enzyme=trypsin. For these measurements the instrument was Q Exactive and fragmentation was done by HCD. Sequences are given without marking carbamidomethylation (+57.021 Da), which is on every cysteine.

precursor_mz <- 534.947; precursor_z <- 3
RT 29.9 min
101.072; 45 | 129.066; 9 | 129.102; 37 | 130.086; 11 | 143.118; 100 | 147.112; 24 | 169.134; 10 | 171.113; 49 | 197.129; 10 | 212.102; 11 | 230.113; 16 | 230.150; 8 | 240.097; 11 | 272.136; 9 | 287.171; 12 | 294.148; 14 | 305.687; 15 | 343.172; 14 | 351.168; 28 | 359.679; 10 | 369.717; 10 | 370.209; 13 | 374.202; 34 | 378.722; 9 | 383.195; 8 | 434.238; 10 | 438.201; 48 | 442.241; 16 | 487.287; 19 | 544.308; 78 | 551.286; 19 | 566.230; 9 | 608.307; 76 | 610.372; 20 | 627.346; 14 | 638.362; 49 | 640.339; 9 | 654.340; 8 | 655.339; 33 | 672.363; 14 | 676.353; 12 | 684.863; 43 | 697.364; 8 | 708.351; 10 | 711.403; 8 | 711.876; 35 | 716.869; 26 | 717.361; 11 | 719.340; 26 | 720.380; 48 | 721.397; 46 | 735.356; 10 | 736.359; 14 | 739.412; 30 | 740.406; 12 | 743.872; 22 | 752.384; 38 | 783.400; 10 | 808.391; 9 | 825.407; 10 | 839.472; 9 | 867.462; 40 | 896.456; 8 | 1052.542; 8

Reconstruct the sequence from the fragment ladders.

The 3+ precursor at m/z 534.947 corresponds to a neutral mass of 1601.819 Da.

In the y series, reading runs from the C-terminus and begins at water plus a proton (19.018):
y1 147.112: +128.094 = K
y2 294.148: +147.036 = M(+15.99)
y3 351.168: +57.020 = G
y4 438.201: +87.033 = S
y5 551.286: +113.085 = L/I
y6 608.307: +57.021 = G
y7 736.359: +128.052 = Q
From the last y ion to the intact peptide (MH+): 866.47 = a gap that this step does not resolve

From the N-terminus, the b series, with one proton (1.007) as its origin:
b2 171.113: +170.106 = possibly A + V, or G + L/I
b4 442.241: +271.128 = possibly D + R
b6 638.362: +196.121 = possibly P + V
b7 739.412: +101.050 = T
b8 867.462: +128.050 = Q
b10 1052.542: +185.080 = possibly A + N, or G + Q

Combined: [170.106][271.128][196.121]TQQGLSGM[+15.9949]K. These steps give only the mass of each gap. Any L could be I.

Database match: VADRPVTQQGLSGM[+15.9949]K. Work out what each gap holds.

170.106 = VA (calculated 170.106)
271.128 = DR (calculated 271.128)
196.121 = PV (calculated 196.121)
The whole peptide comes to 1601.820 Da, against 1601.819 measured.

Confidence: 99%
Ion assignments: 101.072 Q immonium | 129.102 y1-H2O | 130.086 y1-NH3 | 143.118 a2 | 147.112 y1 | 169.134 internal-PV-CO | 171.113 b2 | 197.129 internal-PV | 212.102 internal-TQ-H2O | 230.113 internal-TQ | 230.150 y2-CH4SO | 272.136 internal-DR | 287.171 y3-CH4SO | 294.148 y2 | 343.172 internal-ADR | 351.168 y3 | 359.679 y7-H2O^2 | 370.209 b7^2 | 374.202 y4-CH4SO | 434.238 b8^2 | 438.201 y4 | 442.241 b4 | 487.287 y5-CH4SO | 544.308 y6-CH4SO | 551.286 y5 | 608.307 y6 | 638.362 b6 | 655.339 b13^2 | 672.363 y7-CH4SO | 684.863 y13-CH4SO^2 | 708.351 y13-NH3^2 | 716.869 y13^2 | 719.340 y7-NH3 | 720.380 y14-CH4SO^2 | 721.397 b7-H2O | 736.359 y7 | 739.412 b7 | 743.872 y14-NH3^2 | 752.384 y14^2 | 839.472 a8 | 867.462 b8 | 1052.542 b10